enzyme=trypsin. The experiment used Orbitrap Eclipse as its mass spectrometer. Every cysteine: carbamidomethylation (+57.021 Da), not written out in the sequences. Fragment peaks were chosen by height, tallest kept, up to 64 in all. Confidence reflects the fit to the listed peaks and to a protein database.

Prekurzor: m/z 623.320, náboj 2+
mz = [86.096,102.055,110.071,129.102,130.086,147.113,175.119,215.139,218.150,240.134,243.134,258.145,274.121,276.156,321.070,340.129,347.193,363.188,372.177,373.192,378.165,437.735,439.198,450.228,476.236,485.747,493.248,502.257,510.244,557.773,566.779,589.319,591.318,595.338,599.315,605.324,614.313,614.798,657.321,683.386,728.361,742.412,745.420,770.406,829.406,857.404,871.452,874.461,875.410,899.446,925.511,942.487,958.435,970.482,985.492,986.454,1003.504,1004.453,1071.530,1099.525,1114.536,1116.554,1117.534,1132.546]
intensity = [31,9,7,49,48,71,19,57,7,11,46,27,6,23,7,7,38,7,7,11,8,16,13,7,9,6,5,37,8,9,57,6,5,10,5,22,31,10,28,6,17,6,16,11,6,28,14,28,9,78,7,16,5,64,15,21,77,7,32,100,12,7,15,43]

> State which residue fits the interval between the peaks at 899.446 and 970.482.
Here the gap is 71.036, a match for alanine (A) with its residue mass of 71.037.

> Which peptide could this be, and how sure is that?
IEEERIEAEK (almost certain, 99%)

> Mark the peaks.
mz,ion
86.096,imm. L/I
102.055,imm. E
129.102,y1-H2O
130.086,y1-NH3
147.113,y1
215.139,a2
243.134,b2
258.145,y2-H2O
276.156,y2
347.193,y3
372.177,b3
437.735,y7^2
450.228,b7^2
476.236,y4
485.747,b8^2
493.248,y8-H2O^2
502.257,y8^2
557.773,y9-H2O^2
566.779,y9^2
589.319,y5
614.313,p-H2O^2
657.321,b5
742.412,a6
745.420,y6
770.406,b6
871.452,a7
874.461,y7
899.446,b7
942.487,a8
970.482,b8
985.492,y8-H2O
1003.504,y8
1071.530,a9
1099.525,b9
1114.536,y9-H2O
1132.546,y9